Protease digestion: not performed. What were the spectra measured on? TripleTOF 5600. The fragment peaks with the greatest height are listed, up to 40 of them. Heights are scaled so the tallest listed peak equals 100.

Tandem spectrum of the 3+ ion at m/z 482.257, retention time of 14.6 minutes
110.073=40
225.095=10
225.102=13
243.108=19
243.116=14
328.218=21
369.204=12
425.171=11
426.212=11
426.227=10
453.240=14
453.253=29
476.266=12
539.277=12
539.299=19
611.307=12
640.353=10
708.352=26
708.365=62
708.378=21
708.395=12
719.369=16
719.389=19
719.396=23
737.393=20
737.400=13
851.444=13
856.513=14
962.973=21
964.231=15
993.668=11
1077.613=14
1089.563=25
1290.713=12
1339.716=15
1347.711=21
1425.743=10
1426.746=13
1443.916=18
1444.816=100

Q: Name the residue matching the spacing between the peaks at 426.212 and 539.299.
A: The gap equals 113.087 and corresponds to leucine or isoleucine (L/I), which has a residue mass of 113.084.

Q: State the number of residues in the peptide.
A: The peptide is 14 residues long.

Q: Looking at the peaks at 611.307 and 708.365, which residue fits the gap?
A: The gap comes to 97.058. The residue that fits is proline (P), residue mass 97.053.

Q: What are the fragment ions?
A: y2 243.11; y4 453.24; y6 611.31; y7 708.37; y13 1347.71; b4 426.21; b5 539.30; b7 737.39; b7++ 369.20; b11 1089.56; b13 1339.72; y2-H2O 225.10; b7-H2O 719.39; H immonium 110.07

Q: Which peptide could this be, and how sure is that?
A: PDGRLPTPSAPLHS
Est. probability: 0.99

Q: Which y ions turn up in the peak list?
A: y2, y4, y6, y7 and y13.

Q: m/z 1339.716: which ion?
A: Ion b13 is the peak at m/z 1339.716: the first 13 residues (PDGRLPTPSAPLH), charge 1+.

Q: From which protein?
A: Low affinity immunoglobulin epsilon Fc receptor (FCER2, P06734), residues 308 to 321.